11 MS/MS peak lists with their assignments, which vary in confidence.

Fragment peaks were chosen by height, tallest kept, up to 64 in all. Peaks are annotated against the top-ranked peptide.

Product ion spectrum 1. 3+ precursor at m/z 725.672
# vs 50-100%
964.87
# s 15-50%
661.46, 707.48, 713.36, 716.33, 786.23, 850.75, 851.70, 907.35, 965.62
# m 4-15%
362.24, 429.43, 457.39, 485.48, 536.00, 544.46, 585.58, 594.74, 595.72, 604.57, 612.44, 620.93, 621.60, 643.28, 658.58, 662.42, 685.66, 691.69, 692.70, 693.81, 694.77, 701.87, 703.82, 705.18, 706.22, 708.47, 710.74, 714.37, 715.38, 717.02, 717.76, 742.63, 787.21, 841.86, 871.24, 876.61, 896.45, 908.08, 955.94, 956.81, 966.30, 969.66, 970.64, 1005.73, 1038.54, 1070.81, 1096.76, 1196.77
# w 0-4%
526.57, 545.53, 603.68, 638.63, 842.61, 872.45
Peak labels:
y9	969.66
y9++	485.48
y10++	536.00
y11++	585.58
y12++	620.93
y15++	786.23
y16++	850.75
y18++	964.87
y19++	1038.54
b3	362.24
b13++	701.87
y16-H2O++	841.86
b10-H2O++	544.46
y13+++ or b4-H2O	457.39
y19+++ or b13-H2O++	692.70
y17++ or a8	907.35
y9 13C	970.64
Shortlist: {"VFDLESN[+0.9840]EAVTPVDDSSGHR": "leaning, 70%", "VFDLESNEAVTPVDDSSGHR selected as M+1": "doubtful, 15%"}

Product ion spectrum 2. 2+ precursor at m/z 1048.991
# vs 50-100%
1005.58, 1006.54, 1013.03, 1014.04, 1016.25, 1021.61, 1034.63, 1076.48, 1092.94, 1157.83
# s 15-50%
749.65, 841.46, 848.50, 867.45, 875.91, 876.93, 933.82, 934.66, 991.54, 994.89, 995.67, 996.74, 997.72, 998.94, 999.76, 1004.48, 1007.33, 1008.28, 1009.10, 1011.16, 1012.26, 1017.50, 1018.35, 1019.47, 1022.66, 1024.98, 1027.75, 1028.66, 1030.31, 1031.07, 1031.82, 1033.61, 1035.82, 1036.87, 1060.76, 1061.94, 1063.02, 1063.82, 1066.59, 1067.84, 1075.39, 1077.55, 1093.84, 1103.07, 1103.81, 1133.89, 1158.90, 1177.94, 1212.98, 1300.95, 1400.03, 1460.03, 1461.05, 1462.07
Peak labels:
y8	848.50
y10	1034.63
y10-NH3	1017.50
y10 13C	1035.82
Shortlist: {"SM[+15.9949]LSSDPSAAVGEVGLDMGTR selected as M+1": "doubtful, 30%"}

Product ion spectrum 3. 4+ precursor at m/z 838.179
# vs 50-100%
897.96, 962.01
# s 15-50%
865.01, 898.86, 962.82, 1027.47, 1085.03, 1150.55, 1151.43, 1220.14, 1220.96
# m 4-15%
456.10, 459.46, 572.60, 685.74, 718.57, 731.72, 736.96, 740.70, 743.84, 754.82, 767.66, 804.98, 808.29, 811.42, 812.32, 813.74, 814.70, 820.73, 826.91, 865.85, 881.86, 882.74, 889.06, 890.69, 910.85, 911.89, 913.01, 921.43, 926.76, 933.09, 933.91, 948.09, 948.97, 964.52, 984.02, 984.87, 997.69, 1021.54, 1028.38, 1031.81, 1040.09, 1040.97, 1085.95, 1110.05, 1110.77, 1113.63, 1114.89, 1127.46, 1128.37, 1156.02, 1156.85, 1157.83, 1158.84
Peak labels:
y4	459.46
y16++	865.01
y17++	921.43
b8	811.42
b20++	1127.46
b21++	1156.02
b22++	1220.14
b26+++	926.76
y9++ or b5-H2O	456.10
y8 or b22+++	813.74
Shortlist: {"VSTGEHTVEYAGEFIIEDQ[+0.9840]FGKPGAILVANR selected as M+1": "tentative, 50%"}

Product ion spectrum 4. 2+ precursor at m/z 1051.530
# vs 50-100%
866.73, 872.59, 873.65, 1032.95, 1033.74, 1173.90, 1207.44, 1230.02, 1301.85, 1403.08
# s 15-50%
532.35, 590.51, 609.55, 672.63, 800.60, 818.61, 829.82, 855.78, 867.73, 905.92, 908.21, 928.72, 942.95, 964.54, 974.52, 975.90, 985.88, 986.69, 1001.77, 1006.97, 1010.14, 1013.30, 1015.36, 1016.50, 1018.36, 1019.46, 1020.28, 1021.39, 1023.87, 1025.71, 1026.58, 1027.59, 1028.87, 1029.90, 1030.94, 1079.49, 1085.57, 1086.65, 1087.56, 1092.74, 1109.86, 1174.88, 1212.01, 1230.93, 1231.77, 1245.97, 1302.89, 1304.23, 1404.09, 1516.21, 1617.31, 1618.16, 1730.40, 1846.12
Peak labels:
y4	532.35
y8	986.69
y11	1245.97
y12	1302.89
y17	1846.12
b7	800.60
b9	928.72
b12	1230.02
a8	829.82
b12 13C	1230.93
Shortlist: {"KQDITITGASTLPQ[+0.9840]DEVER": "tentative, 55%", "KQDITITGASTLPQDEVER selected as M+1": "doubtful, 25%", "KQ[+0.9840]DITITGASTLPQDEVER": "doubtful, 5%"}

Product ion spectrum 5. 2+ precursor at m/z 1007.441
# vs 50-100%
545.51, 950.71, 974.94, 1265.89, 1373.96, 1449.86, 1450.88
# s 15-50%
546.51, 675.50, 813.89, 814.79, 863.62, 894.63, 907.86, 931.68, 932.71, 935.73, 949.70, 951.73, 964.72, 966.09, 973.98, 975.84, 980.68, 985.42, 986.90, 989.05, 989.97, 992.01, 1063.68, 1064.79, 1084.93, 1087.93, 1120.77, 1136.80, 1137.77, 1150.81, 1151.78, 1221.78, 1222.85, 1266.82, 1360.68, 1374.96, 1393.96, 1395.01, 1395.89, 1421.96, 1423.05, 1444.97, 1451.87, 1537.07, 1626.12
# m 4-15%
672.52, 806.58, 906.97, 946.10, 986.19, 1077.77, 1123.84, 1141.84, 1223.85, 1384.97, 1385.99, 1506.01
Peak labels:
y10	1064.79
y11	1151.78
y12	1266.82
b8	863.62
b11	1136.80
b11 13C	1137.77
Shortlist: {"DTDEEASDSSVSDGR[+0.9840]ITTK": "doubtful, 20%", "DTDEEASDSSVSDGRITTK selected as M+1": "doubtful, 5%"}

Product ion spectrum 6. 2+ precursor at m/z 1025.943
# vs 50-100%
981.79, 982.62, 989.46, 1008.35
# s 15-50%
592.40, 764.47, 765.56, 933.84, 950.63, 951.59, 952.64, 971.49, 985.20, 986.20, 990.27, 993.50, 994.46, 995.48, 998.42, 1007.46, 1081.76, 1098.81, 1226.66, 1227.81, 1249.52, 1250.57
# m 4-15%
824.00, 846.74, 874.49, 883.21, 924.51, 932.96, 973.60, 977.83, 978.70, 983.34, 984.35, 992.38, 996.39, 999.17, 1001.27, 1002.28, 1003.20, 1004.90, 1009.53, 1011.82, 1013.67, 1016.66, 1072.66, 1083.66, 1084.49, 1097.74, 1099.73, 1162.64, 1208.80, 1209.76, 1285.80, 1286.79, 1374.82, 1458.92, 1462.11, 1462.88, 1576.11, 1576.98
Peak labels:
y5	592.40
y7	764.47
y8	950.63
y9	1097.74
y10	1226.66
y17++	989.46
b11	1285.80
y7 13C	765.56
b11 13C	1286.79
Shortlist: {"ALTSTDSFEM[+15.9949]WGDGMQTR selected as M+2": "fairly confident, 85%"}
Mods: oxidation on M10 | Order taken from the database: L2-F8, G12-D13, G14-R18

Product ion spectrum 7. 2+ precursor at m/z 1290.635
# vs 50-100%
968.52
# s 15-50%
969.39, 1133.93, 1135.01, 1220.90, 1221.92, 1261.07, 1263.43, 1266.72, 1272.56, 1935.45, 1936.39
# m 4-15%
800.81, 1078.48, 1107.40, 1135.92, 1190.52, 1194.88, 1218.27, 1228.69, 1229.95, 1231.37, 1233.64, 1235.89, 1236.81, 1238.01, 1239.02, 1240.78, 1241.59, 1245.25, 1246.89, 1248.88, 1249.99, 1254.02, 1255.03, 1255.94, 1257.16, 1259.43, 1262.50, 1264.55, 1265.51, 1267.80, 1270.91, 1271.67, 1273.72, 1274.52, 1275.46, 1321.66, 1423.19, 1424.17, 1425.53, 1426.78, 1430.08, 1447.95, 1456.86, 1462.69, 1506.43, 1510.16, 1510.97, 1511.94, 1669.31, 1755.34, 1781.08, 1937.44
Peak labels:
y8	800.81
y11	1133.93
y12	1220.90
y14	1423.19
y15	1510.16
y18	1755.34
y23++	1218.27
b12-H2O	1270.91
b12-NH3	1271.67
y11 13C	1135.01
y15 13C	1510.97
Shortlist: {"GSQFEFESGTSMASPHVTGVAALLR selected as M+1": "leaning, 70%"}

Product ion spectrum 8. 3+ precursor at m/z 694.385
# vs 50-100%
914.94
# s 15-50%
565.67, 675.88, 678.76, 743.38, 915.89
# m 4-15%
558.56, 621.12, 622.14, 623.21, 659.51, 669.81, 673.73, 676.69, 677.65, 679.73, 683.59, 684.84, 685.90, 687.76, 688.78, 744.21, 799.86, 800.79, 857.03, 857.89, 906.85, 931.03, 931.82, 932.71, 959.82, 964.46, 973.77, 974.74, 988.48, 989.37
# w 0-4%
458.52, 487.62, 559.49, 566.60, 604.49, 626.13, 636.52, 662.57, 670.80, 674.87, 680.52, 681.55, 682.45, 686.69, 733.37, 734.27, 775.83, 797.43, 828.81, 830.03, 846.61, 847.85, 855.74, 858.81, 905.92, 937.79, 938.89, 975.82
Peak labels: nothing assigned
Shortlist: no peptide assigned

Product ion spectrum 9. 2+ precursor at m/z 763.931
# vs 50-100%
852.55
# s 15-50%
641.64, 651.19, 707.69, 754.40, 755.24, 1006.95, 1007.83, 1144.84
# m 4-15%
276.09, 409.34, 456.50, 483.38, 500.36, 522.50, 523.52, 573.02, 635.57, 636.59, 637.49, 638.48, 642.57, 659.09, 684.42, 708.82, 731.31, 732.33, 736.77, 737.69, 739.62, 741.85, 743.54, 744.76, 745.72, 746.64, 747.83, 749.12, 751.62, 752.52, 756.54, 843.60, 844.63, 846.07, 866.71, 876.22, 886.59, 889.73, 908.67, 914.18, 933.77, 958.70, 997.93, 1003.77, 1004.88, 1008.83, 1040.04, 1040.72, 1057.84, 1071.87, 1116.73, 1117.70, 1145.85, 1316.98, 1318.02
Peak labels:
y4	456.50
y6	641.64
y7	756.54
y8	843.60
y9	958.70
y10	1057.84
y11	1144.84
y11++	573.02
y13++	651.19
y14++	707.69
b9	886.59
b11	1071.87
y7-NH3	739.62
y10-NH3	1040.72
a8	743.54
precursor-H2O++	755.24
y6 13C	642.57
y8 13C	844.63
y11 13C	1145.85
Shortlist: {"IIGVSVDSN[+0.9840]GKPALR": "fairly confident, 95%"}
Mods: deamidation on N9 | Organism: Selaginella moellendorffii | Order taken from the database: G3-V4, G10-K11, P12-R15

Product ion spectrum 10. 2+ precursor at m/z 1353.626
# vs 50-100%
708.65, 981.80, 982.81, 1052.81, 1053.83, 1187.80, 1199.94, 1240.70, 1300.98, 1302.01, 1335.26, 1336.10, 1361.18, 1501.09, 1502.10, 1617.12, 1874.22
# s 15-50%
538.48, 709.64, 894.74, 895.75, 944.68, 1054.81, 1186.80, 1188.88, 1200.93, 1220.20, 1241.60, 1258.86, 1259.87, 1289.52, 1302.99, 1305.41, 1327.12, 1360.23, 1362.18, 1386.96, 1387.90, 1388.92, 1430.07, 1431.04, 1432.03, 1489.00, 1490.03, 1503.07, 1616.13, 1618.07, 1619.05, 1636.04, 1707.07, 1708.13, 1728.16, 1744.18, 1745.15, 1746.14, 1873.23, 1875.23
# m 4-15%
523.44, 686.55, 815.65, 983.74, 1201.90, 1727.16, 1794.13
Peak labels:
y4	538.48
y6	708.65
y7	894.74
y8	981.80
y9	1052.81
y10	1199.94
y11	1300.98
y12	1430.07
y13	1501.09
y14	1616.13
y15	1744.18
y16	1873.23
y15-NH3	1727.16
b6-NH3	523.44
b7-NH3	686.55
b8-NH3	815.65
b9-NH3	944.68
b11-H2O	1186.80
b11-NH3	1187.80
b13-H2O	1386.96
b13-NH3	1387.90
b14-NH3	1489.00
b15-NH3	1636.04
b17-NH3	1794.13
y6 13C	709.64
y7 13C	895.75
y8 13C	982.81
y9 13C	1053.83
b11-NH3 13C	1188.88
y10 13C	1200.93
b13-NH3 13C	1388.92
y12 13C	1431.04
b14-NH3 13C	1490.03
y13 13C	1502.10
y15-NH3 13C	1728.16
y15 13C	1745.15
Shortlist: {"QPGSLGYEEQDAETFASWGIDYLK selected as M+2": "leaning, 80%", "Q[+0.9840]PGSLGYEEQDAETFASWGIDYLK selected as M+1": "doubtful, 10%", "QPGSLGYEEQ[+0.9840]DAETFASWGIDYLK selected as M+1": "doubtful, 5%"}

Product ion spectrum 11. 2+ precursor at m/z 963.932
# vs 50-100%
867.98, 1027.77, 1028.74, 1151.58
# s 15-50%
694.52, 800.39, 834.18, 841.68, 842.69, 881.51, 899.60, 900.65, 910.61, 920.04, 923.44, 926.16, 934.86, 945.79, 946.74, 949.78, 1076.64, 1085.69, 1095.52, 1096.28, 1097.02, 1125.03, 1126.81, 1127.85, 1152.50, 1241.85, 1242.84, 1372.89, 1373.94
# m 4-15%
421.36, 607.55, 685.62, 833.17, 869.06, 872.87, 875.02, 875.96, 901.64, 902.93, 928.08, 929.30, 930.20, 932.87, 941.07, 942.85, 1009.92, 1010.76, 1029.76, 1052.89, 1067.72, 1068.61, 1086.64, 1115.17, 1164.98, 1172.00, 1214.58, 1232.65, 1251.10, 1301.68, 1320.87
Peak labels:
y3	421.36
y4	607.55
y5	694.52
y6	841.68
y8	1027.77
y9	1126.81
y10	1241.85
y11	1372.89
b6	685.62
b7	800.39
b8	899.60
b10	1085.69
b11	1232.65
b8-H2O	881.51
b10-H2O	1067.72
b12-H2O	1301.68
y6 13C	842.69
b8 13C	900.65
y8 13C	1028.74
b10 13C	1086.64
y9 13C	1127.85
y10 13C	1242.84
y11 13C	1373.94
Shortlist: {"DFGSFMDVGEFSWFVR selected as M+1": "confident, 99%"}
Mods: none | Order taken from the database: D1-F5, G9-E10, F14-R16

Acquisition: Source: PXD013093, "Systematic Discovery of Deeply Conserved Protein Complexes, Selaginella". The sample comes from Selaginella moellendorffii. The protein sample was treated with trypsin for digestion. The peptides were measured on Orbitrap Fusion Lumos. Low-resolution MS/MS; allow 0.5 m/z on fragment masses.